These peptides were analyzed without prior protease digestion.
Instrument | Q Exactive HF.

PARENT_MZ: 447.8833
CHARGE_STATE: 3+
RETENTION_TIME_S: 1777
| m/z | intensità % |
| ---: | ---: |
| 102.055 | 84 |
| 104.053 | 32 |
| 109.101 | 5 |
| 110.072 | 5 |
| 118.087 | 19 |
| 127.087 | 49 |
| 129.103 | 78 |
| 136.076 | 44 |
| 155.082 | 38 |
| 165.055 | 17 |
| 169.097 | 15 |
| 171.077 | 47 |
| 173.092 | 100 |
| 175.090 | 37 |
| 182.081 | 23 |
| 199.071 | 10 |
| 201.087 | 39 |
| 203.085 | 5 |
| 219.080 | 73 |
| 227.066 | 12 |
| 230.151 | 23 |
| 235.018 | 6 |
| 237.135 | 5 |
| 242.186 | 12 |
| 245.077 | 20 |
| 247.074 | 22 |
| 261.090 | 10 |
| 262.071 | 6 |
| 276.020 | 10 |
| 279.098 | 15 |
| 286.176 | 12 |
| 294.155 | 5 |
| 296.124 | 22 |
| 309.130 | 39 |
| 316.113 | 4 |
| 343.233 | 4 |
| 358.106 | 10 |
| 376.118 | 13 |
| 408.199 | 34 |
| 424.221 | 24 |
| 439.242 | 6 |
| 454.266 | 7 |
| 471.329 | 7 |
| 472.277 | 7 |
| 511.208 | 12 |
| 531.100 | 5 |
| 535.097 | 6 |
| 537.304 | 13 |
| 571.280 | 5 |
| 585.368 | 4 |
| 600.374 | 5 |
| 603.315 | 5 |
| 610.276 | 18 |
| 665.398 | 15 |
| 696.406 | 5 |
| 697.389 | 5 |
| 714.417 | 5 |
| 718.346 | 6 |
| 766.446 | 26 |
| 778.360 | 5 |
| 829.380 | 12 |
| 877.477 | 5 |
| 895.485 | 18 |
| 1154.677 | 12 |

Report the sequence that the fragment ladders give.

Neutral mass 1340.628 Da (precursor m/z 447.8833, 3+).

y ions read from the C-terminal end; the starting point is water plus a proton (19.018):
y1 182.081: +163.063 = Y
y2 296.124: +114.043 = N
y3 424.221: +128.097 = K
y4 537.304: +113.083 = L/I
y5 665.398: +128.094 = K
y6 766.446: +101.048 = T
y7 895.485: +129.039 = E
Beyond the last y ion, up to the whole peptide (MH+): 446.15 = residues left unassigned

b ladder, read from the N-terminal end, beginning with a proton (1.007):
b2 201.087: +200.080 = a gap, perhaps A + E, or C + P
b3 316.113: +115.026 = D

Given the precursor mass, the b ion at 316.113 and the y ion at 895.485 break bonds that are 131.04 apart: M

Together the steps give [200.080 Da]DMETKLKNY, with each open stretch written as its mass. Any L could be I.

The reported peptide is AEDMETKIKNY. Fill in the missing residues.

AE weighs 200.080, for the gap of 200.080.
Calculated mass 1340.628 Da; observed 1340.628 Da.

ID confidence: confident
Assignments:
mz,ion
102.055,E immonium
104.053,M immonium
136.076,Y immonium
173.092,a2
182.081,y1
201.087,b2
279.098,y2-17
296.124,y2
316.113,b3
343.233,internal-TKI
358.106,internal-EDM-18
376.118,internal-EDM
424.221,y3
439.242,y7-18(2+)
471.329,internal-TKIK
472.277,internal-ETKI
537.304,y4
571.280,y9(2+)
665.398,y5
766.446,y6
877.477,y7-18
895.485,y7